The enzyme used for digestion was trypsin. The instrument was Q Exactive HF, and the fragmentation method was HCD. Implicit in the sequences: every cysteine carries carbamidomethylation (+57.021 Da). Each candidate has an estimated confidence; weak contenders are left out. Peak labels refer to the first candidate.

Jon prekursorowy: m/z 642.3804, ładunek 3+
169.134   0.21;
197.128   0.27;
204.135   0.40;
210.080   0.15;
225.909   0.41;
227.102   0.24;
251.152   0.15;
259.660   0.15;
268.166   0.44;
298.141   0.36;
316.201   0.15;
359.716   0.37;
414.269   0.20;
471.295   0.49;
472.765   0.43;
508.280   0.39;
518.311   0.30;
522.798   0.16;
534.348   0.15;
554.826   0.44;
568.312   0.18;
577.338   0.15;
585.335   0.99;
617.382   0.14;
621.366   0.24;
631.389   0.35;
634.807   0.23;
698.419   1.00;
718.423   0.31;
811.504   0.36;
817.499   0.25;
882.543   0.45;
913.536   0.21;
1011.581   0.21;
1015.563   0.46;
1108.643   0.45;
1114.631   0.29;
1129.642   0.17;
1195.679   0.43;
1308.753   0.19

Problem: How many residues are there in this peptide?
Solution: The peptide is 19 residues long.

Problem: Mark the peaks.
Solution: 204.135 is y2; 414.269 is y4; 471.295 is y5; 585.335 is y6; 698.419 is y7; 811.504 is y8; 882.543 is y9; 1011.581 is y10; 1108.643 is y11; 554.826 is y11^2; 1195.679 is y12; 1308.753 is y13; 913.536 is y18^2; 197.128 is b2; 268.166 is b3; 617.382 is b6; 817.499 is b8; 1114.631 is b11; 568.312 is y6-17; 169.134 is a2; 227.102 is int PE; 251.152 is int IH; 298.141 is int PEA; 518.311 is int PAVIH

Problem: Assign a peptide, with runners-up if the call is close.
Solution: VPAVIHLSPEALLNGPIGK [99%]

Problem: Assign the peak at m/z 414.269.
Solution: At m/z 414.269: y4, corresponding to the last 4 residues (PIGK), charge 1+.

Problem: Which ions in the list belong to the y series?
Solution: y2, y4, y5, y6, y7, y8, y9, y10, y11, y12, y13 and y18.

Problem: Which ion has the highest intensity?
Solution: At m/z 698.419: y7, corresponding to the last 7 residues (LNGPIGK), charge 1+.

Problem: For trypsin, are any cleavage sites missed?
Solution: Missed cleavages: none.